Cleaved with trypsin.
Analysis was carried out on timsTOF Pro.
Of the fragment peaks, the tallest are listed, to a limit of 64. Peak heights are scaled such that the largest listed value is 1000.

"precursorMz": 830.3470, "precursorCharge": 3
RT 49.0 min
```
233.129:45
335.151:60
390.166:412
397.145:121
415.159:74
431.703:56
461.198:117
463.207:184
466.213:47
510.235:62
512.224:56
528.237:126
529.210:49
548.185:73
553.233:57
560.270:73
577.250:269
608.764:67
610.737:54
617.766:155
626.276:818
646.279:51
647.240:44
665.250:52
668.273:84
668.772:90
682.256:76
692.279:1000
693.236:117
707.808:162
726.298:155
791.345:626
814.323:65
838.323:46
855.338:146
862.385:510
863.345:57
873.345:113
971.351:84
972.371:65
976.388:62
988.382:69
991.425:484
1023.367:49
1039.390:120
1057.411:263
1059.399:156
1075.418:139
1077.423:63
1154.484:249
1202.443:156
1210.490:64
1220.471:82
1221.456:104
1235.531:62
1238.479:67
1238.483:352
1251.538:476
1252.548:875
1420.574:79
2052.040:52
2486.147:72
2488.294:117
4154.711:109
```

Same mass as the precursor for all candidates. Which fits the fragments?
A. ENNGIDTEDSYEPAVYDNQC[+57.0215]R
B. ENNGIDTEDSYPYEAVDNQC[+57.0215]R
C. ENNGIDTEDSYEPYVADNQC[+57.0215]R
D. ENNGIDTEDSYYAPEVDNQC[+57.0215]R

Choice B, ENNGIDTEDSYPYEAVDNQC[+57.0215]R. Matches (b and y ions) = 14 for A, 18 for B, 15 for C and 14 for D.

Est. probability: 99%
Peak labels:
335.151 y2
390.166 int PYE
397.145 b4-H2O
415.159 b4
431.703 y7++
463.207 y3
510.235 b5-H2O
528.237 b5
553.233 int YPYE
560.270 int PYEAV
577.250 y4
617.766 y10-NH3++
626.276 y10++
692.279 y5
707.808 y11++
726.298 b7-H2O
791.345 y6
855.338 b8-H2O
862.385 y7
873.345 b8
971.351 b9-NH3
988.382 b9
991.425 y8
1057.411 b10-H2O
1075.418 b10
1154.484 y9
1210.490 a11
1220.471 b11-H2O
1221.456 b11-NH3
1238.483 b11
1251.538 y10